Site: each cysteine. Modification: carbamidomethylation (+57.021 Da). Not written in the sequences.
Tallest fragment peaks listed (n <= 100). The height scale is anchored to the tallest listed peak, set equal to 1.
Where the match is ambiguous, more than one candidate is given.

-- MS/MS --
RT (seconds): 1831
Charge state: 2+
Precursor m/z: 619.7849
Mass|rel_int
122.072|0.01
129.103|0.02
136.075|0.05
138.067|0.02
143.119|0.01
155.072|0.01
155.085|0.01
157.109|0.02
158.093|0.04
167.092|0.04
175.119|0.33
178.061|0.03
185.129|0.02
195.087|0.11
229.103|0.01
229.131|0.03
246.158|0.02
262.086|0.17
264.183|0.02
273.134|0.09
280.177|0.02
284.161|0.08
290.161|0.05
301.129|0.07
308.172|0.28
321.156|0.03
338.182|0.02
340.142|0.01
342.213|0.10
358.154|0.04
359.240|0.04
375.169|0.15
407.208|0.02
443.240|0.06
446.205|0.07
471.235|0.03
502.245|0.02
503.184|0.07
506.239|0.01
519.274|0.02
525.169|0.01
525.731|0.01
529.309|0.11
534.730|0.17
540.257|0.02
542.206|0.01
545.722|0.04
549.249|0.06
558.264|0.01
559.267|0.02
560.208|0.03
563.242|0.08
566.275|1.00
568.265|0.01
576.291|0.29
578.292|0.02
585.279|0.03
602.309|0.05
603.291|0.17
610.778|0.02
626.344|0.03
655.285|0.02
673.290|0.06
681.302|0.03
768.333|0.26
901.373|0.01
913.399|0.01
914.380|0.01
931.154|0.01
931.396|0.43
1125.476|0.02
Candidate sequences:
1) LGHYSDPMYR (99%)
PTMs: none
Chemical formula: C55H79N15O16S
Calculated mass: 1237.5550 Da
Share of listed intensity explained: 66%
Bond coverage: 8 of 9
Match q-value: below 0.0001
Termini: one end was not made by the enzyme
Residues the ladder does not order: P7-M8
Assigned peaks:
ion	m/z
y1	175.12
y2	338.18
y4	566.28
y5	681.30
y6	768.33
y7	931.40
y8 2+	534.73
y9	1125.48
y9 2+	563.24
b3	308.17
b4	471.24
b5	558.26
b6	673.29
y1-H2O	157.11
y1-NH3	158.09
y2-NH3	321.16
y4-NH3	549.25
y8-H2O 2+	525.73
b3-H2O	290.16
b5-H2O	540.26
b6-H2O	655.29
a2	143.12
a3	280.18
a4	443.24
precursor-H2O 2+	610.78
internal GH-CO	167.09
internal GH	195.09
internal HY-CO	273.13
internal HY	301.13
internal HYSD	503.18
imm(Y)	136.08

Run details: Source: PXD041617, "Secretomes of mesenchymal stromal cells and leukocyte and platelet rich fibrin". Source organism: Homo sapiens. The study compares the secreted proteome of human bone marrow mesenchymal stromal cells with that of leukocyte- and platelet-rich fibrin, an established growth-factor therapy, in the context of wound healing and regeneration. Conditioned media from three donors per group were analysed by label-free quantitative proteomics, with an additional pooled sample per group. Conditioned media (48 h supplement-free culture or L-PRF), 3 kDa ultrafiltration, BCA assay, 10 µg protein trypsin digested; 0.5 µg peptides on Ultimate 3000 nano-LC with Orbitrap Exploris 480, label-free quantitation. Conditions of this sample: material: L-PRF conditioned medium; extract: conditioned medium, 3 kDa ultrafiltration. Protein digestion was performed with trypsin. Fragmentation: HCD.